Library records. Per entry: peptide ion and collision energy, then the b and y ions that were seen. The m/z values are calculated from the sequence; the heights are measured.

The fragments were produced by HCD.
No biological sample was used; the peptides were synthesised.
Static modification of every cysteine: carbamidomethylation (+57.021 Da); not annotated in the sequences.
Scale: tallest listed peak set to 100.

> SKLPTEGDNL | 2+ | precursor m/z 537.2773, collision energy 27
```text
mz[132.102] = 32 = y1
mz[216.134] = 100 = b2
mz[246.145] = 20 = y2
mz[329.218] = 70 = b3
mz[361.172] = 3 = y3
mz[414.709] = 4 = b8²⁺
mz[418.193] = 8 = y4
mz[426.271] = 10 = b4
mz[471.730] = 10 = b9²⁺
mz[527.319] = 14 = b5
mz[547.236] = 8 = y5
mz[648.284] = 11 = y6
mz[656.361] = 29 = b6
mz[713.383] = 7 = b7
mz[745.336] = 83 = y7
mz[828.410] = 38 = b8
mz[858.420] = 62 = y8
mz[942.453] = 62 = b9
mz[986.515] = 2 = y9
```

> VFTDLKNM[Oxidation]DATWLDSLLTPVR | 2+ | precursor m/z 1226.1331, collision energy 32
```text
mz[175.119] = 21 = y1
mz[247.144] = 41 = b2
mz[274.187] = 2 = y2
mz[348.192] = 9 = b3
mz[371.240] = 86 = y3
mz[463.219] = 56 = b4
mz[472.288] = 54 = y4
mz[576.303] = 27 = b5
mz[585.372] = 26 = y5
mz[686.385] = 5 = y12²⁺
mz[698.456] = 12 = y6
mz[704.398] = 10 = b6
mz[785.488] = 100 = y7
mz[818.441] = 25 = b7
mz[900.515] = 45 = y8
mz[938.485] = 27 = y16²⁺
mz[965.476] = 8 = b8
mz[995.027] = 21 = y17²⁺
mz[1013.599] = 43 = y9
mz[1052.541] = 6 = y18²⁺
mz[1080.503] = 12 = b9
mz[1103.065] = 10 = y19²⁺
mz[1151.540] = 3 = b10
mz[1176.599] = 9 = y20²⁺
mz[1199.678] = 52 = y10
mz[1252.588] = 3 = b11
mz[1300.726] = 40 = y11
mz[1371.763] = 52 = y12
mz[1438.667] = 3 = b12
mz[1486.790] = 36 = y13
mz[1633.825] = 13 = y14
mz[1747.868] = 28 = y15
mz[1875.963] = 6 = y16
mz[1979.978] = 3 = b17
```

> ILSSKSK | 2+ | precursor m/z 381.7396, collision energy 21
```text
mz[147.113] = 9 = y1
mz[227.175] = 28 = b2
mz[234.145] = 2 = y2
mz[325.198] = 7 = y6²⁺
mz[449.272] = 5 = y4
mz[536.304] = 100 = y5
mz[616.366] = 2 = b6
mz[649.388] = 29 = y6
```

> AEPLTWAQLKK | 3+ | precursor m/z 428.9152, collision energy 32
```text
mz[147.113] = 26 = y1
mz[194.650] = 1 = y3²⁺
mz[201.087] = 83 = b2
mz[258.679] = 1 = y4²⁺
mz[275.208] = 29 = y2
mz[298.140] = 1 = b3
mz[387.237] = 11 = y6²⁺
mz[388.292] = 26 = y3
mz[437.761] = 25 = y7²⁺
mz[494.303] = 16 = y8²⁺
mz[516.350] = 20 = y4
mz[542.829] = 40 = y9²⁺
mz[587.388] = 57 = y5
mz[607.351] = 1 = y10²⁺
mz[698.351] = 2 = b6
mz[773.467] = 45 = y6
mz[874.515] = 100 = y7
mz[987.599] = 30 = y8
```

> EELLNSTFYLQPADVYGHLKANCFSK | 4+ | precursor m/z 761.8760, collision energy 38
```text
mz[147.113] = 16 = y1
mz[234.145] = 23 = y2
mz[259.092] = 39 = b2
mz[372.177] = 25 = b3
mz[381.213] = 11 = y3
mz[485.261] = 8 = b4
mz[541.244] = 10 = y4
mz[552.785] = 8 = y9²⁺
mz[569.615] = 7 = y15³⁺
mz[581.295] = 20 = y10²⁺
mz[599.304] = 7 = b5
mz[655.287] = 16 = y5
mz[662.827] = 11 = y11²⁺
mz[704.351] = 3 = y18³⁺
mz[712.361] = 20 = y12²⁺
mz[726.324] = 25 = y6
mz[753.374] = 4 = y19³⁺
mz[769.875] = 12 = y13²⁺
mz[805.393] = 15 = y14²⁺
mz[853.920] = 64 = y15²⁺
mz[854.419] = 100 = y7
mz[934.452] = 9 = b8
mz[967.503] = 15 = y8
mz[1104.562] = 10 = y9
mz[1161.583] = 20 = y10
mz[1324.647] = 17 = y11
mz[1423.715] = 4 = y12
```